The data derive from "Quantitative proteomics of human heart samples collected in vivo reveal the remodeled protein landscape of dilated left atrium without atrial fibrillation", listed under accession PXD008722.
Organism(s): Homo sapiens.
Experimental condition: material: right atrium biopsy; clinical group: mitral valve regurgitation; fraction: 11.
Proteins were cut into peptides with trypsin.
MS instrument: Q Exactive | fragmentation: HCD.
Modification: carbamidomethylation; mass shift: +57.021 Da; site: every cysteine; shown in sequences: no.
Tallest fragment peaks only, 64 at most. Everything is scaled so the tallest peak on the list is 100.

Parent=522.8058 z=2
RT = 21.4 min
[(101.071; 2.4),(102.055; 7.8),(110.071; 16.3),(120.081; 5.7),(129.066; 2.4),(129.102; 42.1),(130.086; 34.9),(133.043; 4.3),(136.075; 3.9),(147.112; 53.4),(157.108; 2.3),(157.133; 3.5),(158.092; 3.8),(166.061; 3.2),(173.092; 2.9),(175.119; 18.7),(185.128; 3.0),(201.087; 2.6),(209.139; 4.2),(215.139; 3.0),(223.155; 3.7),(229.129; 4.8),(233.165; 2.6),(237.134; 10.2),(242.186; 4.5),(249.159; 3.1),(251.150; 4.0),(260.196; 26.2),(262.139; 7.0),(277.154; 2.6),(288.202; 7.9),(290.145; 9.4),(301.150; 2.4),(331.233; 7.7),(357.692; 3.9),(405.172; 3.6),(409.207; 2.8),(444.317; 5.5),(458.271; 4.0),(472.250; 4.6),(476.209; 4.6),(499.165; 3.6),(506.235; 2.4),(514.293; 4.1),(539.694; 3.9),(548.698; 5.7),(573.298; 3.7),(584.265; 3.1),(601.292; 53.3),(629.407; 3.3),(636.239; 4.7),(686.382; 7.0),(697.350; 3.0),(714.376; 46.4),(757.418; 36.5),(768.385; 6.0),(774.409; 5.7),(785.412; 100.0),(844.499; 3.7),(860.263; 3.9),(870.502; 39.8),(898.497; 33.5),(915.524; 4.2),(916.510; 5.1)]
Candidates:
  RESVELALK 99%
Modified residues: none | Chemical formula: C45H81N13O15 | Backbone bonds with an ion: 5 of 8 | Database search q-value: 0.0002 | Protein: 17S U2 SnRNP complex component HTATSF1 (HTATSF1, O43719) | Protein's organism: Homo sapiens | Order not fixed by the main ion series: R1-V4
Fragment assignments:
  147.11 y1
  260.20 y2
  331.23 y3
  444.32 y4
  472.25 b4
  601.29 b5
  301.15 b5^2
  714.38 b6
  357.69 b6^2
  785.41 b7
  898.50 b8
  129.10 y1-H2O
  130.09 y1-NH3
  242.19 y2-H2O
  584.27 b5-NH3
  697.35 b6-NH3
  768.39 b7-NH3
  573.30 a5
  686.38 a6
  757.42 a7
  870.50 a8
  514.29 prec-NH3^2
  157.13 LA-CO internal
  185.13 LA internal
  102.06 immonium E